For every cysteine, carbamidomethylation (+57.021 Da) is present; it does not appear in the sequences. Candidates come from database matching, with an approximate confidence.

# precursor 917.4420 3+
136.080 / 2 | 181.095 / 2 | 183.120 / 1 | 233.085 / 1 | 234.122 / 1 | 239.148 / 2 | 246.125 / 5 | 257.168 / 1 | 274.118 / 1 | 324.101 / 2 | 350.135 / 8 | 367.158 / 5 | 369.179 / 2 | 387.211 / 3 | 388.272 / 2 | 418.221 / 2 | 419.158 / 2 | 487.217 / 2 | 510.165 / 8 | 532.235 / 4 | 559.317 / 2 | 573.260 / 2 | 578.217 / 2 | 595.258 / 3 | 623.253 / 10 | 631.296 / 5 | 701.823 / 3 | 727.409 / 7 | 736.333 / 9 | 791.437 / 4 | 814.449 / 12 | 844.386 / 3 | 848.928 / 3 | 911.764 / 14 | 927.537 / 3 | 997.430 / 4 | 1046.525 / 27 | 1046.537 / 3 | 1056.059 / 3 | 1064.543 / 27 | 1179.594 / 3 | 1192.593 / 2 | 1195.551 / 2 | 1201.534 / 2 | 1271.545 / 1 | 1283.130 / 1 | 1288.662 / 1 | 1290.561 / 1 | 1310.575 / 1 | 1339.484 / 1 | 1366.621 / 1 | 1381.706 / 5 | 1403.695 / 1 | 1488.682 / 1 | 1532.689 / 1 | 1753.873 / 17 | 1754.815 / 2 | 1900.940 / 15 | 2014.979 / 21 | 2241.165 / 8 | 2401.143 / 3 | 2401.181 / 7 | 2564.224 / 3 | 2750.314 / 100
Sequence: DAYCLLNFGDSITTDHISPAGNIQK
Confidence: 99%
Calculated mass: 2749.3017 Da
Intensity explained: 69%
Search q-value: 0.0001
Observed mass: 2749.304 Da
Residues whose order the peaks leave open: D1-A2, D10-I12, T13-I17, P19-A20, G21-K25
Peak annotations: 324.10 internal YC; 350.14 b_3; 510.17 b_4; 559.32 y_5; 595.26 a_5; 623.25 b_5; 727.41 y_7; 736.33 b_6; 814.45 y_8; 848.93 y_16^2+; 911.76 precursor-17^3+; 1064.54 y_20^2+; 1381.71 y_13; 1753.87 y_17; 1900.94 y_18; 2014.98 y_19; 2241.17 y_21; 2401.18 y_22; 2564.22 y_23; 2750.31 precursor

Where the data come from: Species of origin: Arabidopsis thaliana. The study examines how the Raf-like kinases Raf36 and Raf22, which act downstream of SnRK2 kinases, shape abscisic acid (ABA) signalling in Arabidopsis. Phosphoproteomes of wild-type and raf22raf36-1 double mutant plants were compared to find proteins phosphorylated downstream of these kinases. Peptides were generated by digestion with trypsin. Data were collected on TripleTOF 5600.